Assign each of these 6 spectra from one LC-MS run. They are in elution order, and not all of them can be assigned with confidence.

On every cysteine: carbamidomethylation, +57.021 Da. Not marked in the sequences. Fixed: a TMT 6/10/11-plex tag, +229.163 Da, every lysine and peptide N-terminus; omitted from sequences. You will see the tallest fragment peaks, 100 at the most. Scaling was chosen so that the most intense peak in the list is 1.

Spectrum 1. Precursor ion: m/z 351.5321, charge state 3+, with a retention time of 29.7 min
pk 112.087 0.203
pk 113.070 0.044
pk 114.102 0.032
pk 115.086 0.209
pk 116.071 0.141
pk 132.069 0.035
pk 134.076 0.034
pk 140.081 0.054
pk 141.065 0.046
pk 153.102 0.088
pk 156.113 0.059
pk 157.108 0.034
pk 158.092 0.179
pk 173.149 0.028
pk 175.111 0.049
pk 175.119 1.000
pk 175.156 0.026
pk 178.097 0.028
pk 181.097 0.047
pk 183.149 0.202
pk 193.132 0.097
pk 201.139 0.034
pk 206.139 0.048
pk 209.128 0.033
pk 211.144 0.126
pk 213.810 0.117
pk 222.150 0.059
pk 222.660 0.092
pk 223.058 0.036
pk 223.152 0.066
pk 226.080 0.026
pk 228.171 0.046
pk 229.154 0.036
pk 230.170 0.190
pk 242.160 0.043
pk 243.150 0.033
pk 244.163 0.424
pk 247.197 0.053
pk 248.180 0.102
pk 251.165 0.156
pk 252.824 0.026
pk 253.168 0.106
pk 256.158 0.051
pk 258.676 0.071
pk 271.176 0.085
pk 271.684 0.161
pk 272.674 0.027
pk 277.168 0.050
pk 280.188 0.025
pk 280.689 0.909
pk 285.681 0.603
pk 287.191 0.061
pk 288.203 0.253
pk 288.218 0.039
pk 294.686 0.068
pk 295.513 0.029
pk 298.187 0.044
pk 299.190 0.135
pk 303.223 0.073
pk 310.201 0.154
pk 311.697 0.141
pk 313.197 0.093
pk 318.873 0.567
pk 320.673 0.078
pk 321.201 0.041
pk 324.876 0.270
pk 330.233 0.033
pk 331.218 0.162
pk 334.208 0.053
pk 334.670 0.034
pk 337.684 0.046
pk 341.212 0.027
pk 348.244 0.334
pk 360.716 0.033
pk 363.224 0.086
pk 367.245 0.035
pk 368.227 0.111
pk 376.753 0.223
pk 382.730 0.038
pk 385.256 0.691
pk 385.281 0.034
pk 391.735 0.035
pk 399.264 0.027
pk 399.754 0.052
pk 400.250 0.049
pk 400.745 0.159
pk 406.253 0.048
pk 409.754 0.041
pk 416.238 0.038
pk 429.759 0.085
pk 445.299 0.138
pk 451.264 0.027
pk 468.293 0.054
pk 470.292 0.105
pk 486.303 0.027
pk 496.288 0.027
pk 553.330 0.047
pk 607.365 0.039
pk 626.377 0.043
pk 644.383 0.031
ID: no peptide assigned

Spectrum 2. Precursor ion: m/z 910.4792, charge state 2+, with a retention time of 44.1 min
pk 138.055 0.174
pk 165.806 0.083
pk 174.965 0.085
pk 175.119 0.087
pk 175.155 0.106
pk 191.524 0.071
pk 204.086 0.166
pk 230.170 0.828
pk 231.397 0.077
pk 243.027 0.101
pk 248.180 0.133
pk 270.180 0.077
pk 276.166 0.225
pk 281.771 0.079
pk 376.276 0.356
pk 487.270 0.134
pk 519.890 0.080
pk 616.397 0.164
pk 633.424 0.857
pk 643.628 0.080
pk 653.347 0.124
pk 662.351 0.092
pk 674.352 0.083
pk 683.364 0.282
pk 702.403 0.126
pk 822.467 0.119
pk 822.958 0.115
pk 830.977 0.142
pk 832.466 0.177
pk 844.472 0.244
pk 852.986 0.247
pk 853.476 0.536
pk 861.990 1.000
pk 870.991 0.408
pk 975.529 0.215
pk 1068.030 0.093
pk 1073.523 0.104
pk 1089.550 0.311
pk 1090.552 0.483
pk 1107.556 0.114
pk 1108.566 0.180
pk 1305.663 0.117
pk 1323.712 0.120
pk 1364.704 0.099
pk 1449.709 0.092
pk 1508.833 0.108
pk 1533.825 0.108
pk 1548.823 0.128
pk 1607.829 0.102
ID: no reliable match

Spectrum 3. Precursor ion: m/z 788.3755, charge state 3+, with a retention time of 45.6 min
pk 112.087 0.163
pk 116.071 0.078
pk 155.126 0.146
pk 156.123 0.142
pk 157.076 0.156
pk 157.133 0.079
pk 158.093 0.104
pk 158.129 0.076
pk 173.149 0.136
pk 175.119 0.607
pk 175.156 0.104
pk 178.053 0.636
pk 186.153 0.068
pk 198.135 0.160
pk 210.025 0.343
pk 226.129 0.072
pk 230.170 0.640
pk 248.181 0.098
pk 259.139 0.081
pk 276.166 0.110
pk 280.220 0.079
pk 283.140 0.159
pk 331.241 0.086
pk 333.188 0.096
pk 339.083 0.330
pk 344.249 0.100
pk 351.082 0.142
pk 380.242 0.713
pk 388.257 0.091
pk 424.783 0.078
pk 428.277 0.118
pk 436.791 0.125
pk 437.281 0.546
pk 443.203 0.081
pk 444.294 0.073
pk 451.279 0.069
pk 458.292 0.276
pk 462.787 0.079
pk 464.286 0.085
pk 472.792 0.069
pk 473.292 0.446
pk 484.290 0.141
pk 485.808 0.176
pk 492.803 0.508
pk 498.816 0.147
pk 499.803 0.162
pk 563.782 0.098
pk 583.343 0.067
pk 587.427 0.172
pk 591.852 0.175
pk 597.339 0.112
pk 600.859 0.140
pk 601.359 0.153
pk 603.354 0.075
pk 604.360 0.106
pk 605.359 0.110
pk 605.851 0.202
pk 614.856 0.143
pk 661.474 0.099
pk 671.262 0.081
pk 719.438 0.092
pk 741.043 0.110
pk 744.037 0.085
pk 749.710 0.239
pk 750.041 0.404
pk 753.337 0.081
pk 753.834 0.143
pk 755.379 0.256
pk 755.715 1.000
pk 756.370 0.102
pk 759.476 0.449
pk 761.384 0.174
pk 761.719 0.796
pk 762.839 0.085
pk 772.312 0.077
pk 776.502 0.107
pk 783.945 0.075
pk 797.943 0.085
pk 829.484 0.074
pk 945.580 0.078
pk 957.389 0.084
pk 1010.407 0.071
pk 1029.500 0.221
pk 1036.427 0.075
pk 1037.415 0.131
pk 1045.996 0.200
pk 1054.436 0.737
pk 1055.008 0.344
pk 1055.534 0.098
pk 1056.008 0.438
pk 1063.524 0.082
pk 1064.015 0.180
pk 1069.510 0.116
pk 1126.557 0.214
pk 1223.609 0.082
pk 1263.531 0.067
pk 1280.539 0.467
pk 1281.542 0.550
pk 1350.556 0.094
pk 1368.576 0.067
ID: not identified

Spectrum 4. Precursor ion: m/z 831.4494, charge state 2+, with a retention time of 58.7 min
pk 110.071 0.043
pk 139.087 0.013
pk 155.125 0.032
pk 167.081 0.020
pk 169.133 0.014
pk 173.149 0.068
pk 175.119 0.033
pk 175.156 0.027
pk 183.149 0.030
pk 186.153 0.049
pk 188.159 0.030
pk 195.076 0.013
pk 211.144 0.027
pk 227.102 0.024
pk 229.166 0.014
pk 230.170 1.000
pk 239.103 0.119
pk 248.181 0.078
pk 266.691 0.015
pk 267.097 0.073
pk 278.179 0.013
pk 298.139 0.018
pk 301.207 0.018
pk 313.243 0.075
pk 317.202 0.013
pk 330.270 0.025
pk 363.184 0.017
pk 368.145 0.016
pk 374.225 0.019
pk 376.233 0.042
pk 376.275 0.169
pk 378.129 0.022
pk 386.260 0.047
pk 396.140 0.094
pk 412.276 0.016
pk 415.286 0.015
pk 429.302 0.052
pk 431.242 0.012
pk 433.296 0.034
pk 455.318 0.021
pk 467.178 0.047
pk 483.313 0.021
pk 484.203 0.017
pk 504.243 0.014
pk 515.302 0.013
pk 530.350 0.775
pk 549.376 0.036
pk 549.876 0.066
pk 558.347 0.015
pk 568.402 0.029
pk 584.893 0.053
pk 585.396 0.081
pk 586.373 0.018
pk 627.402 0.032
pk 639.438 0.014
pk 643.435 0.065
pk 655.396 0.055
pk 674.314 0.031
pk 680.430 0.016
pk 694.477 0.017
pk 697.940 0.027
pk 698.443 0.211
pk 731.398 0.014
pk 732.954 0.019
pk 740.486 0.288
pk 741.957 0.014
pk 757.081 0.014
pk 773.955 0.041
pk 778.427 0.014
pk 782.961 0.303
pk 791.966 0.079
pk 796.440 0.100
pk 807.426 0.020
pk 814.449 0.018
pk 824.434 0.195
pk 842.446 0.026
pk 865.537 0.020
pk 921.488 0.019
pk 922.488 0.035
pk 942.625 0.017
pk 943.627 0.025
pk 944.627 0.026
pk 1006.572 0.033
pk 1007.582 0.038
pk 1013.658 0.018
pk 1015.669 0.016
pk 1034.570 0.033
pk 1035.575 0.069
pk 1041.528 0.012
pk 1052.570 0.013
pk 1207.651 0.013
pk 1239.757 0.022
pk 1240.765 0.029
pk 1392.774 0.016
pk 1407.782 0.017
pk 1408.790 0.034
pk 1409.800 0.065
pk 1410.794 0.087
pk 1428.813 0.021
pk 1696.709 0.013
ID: RPRT(+79.97)TIT(+79.97)AK
Confidence in the match: very weak, 25%
Runners-up: RPRTT(+79.97)IT(+79.97)AK [very weak, 5%]; something unlisted [moderate, 70%]
Same sequence; the site is what is uncertain.
Annotation for the first candidate: 230.170: whole tag; 530.350: y3-H3PO4; 824.434: y5-H2O; 376.275: y1; 643.435: y4-H3PO4; 429.302: y2-H2O; 1007.582: a6+i; 1034.570: b6; 1006.572: a6; 842.446: y5; 921.488: b5

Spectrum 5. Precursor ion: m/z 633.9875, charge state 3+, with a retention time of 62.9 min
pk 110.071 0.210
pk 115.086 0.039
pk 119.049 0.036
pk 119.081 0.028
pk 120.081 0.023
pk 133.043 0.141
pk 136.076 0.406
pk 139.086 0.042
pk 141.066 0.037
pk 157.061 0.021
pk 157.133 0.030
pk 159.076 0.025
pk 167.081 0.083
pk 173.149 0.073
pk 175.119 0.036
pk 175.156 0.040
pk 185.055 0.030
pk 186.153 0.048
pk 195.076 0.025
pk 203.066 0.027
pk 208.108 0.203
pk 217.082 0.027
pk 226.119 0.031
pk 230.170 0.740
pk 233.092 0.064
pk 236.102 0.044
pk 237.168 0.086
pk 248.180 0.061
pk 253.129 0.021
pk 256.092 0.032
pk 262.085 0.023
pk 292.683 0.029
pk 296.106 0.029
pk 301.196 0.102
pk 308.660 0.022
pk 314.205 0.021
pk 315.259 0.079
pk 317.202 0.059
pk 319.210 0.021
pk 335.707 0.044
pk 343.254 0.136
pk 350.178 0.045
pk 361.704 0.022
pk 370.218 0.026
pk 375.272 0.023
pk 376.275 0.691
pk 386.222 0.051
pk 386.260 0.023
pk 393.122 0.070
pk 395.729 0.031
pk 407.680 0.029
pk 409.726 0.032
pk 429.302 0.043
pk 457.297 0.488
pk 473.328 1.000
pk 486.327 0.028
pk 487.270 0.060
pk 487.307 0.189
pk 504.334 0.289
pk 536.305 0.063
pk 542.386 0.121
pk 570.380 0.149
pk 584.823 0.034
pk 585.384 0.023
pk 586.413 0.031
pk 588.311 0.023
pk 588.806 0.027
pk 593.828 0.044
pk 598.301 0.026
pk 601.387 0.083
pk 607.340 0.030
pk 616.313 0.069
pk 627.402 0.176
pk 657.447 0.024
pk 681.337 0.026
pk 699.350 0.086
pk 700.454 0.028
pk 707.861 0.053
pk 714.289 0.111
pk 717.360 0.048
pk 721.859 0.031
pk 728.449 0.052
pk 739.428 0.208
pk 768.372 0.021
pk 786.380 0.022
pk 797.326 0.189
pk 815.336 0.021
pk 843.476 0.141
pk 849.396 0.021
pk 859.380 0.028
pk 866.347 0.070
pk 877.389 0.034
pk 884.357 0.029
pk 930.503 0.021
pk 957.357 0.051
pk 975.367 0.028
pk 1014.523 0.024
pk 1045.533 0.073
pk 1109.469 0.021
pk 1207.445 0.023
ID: LNLGTDSDSS(+79.97)PQK
Confidence in the match: strong, 90%
Runners-up: LNLGTDSDS(+79.97)SPQK [very weak, 5%]
Same sequence; the site is what is uncertain.
Backbone bonds with an ion: 11 of 12; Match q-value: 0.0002; Protein match: Serine/threonine-protein kinase N1 (PKN1, Q16512); Stretches of unproven order: S9-S10
Annotation for the first candidate: 230.170: whole tag; 376.275: y1; 457.297: b2; 504.334: y2; 487.307: y2-NH3; 627.402: b4; 570.380: b3; 843.476: b6; 343.254: b1; 542.386: a3; 301.196: y3^2; 601.387: y3; 315.259: a1; 1045.533: b8; 728.449: b5; 335.707: y4-H3PO4^2; 429.302: a2; 292.683: y3-NH3^2; 700.454: a5; 486.327: y2-H2O; 930.503: b7

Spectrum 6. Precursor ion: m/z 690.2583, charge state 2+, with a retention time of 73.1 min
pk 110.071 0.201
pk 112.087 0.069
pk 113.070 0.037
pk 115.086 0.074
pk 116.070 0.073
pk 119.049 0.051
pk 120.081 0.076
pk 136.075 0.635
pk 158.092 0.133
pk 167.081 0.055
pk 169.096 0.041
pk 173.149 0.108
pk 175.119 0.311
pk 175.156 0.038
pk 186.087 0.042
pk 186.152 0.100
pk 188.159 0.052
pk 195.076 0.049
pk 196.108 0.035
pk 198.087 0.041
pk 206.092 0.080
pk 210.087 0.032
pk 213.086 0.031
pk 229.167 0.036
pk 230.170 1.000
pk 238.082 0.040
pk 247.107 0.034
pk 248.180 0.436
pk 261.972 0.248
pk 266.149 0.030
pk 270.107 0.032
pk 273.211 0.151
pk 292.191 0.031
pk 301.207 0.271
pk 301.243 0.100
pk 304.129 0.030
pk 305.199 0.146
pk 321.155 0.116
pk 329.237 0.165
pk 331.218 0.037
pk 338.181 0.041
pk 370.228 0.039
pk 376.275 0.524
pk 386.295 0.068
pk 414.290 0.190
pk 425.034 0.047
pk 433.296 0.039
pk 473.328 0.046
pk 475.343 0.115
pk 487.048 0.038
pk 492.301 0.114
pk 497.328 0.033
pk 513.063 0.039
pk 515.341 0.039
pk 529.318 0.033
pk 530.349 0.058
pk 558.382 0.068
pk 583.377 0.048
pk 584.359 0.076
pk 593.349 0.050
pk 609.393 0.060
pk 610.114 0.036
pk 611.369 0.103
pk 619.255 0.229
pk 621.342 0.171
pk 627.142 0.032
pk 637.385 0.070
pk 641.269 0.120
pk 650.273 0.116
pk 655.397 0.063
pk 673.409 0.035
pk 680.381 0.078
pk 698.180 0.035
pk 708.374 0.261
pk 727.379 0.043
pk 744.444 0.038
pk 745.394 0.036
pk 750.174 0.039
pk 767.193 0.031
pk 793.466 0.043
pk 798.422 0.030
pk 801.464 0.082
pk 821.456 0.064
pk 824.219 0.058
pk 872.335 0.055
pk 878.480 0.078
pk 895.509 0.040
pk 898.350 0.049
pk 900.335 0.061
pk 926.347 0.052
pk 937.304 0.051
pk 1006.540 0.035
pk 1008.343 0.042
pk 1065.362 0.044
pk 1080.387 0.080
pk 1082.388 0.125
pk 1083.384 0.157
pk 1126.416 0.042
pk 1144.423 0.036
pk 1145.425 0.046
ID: unknown

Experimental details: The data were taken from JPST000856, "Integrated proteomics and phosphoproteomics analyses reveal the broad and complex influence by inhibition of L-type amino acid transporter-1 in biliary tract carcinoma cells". Sample species: Homo sapiens. Four biliary tract cancer cell lines were treated with the LAT1-specific inhibitor JPH203 to examine changes in protein expression and phosphorylation signalling. Treated and control samples of each cell line were labelled with tandem mass tags and analysed as whole proteome and as IMAC-enriched phosphoproteome, each labelled set split into several fractions. Experimental condition: strain: HuCCT1; material: biliary tract cancer cells; extract: IMAC phosphopeptide enrichment. enzyme=trypsin. The instrument was Q Exactive.